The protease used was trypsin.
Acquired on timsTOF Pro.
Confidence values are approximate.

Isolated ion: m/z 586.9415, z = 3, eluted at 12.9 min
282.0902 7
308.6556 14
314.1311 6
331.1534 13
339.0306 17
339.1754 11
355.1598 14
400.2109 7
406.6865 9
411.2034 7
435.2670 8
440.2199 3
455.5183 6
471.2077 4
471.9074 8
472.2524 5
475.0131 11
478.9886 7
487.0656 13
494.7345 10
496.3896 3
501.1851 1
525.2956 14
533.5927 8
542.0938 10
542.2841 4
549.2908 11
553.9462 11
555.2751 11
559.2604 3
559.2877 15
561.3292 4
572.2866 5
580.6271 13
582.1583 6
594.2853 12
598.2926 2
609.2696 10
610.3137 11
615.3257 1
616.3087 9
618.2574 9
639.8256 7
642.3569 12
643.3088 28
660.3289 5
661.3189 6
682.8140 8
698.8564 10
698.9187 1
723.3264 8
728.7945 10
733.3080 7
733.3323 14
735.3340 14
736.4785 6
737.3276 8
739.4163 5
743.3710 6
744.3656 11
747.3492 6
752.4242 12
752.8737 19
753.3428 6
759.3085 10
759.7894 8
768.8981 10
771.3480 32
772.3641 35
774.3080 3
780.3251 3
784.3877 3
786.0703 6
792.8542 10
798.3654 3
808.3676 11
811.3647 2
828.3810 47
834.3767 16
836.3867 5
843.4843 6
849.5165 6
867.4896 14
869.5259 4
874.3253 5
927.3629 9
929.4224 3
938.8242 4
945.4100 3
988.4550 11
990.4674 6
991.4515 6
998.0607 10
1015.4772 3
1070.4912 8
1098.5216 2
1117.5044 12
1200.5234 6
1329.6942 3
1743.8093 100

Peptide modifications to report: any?
Yes. To be listed: propionamide on C1 and propionamide on C10.

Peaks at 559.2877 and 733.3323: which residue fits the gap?
The distance between the peaks is 174.0446, which fits the residue mass of cysteine (C) with propionamide, 174.0463.

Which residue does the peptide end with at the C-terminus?
It is arginine (R).

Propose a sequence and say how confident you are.
C(+71.04)RPNTQGPTC(+71.04)SEPAR
Match confidence: 0.99

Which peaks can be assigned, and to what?
b2-NH3 = 314.1311, b2 = 331.1534, a3 = 400.2109, y4 = 472.2524, y9++ = 494.7345, y5 = 559.2877, b5 = 643.3088, y6 = 733.3323, b6-H2O = 753.3428, b6 = 771.3480, b14++ = 792.8542, b7-NH3 = 811.3647, b7 = 828.3810, y7 = 834.3767, y9 = 988.4550, y10-H2O = 1098.5216, b10 = 1200.5234

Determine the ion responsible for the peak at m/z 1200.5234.
The ion at m/z 1200.5234 is b10, corresponding to the first 10 residues (CRPNTQGPTC), charge 1+.

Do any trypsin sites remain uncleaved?
Missed sites: 0.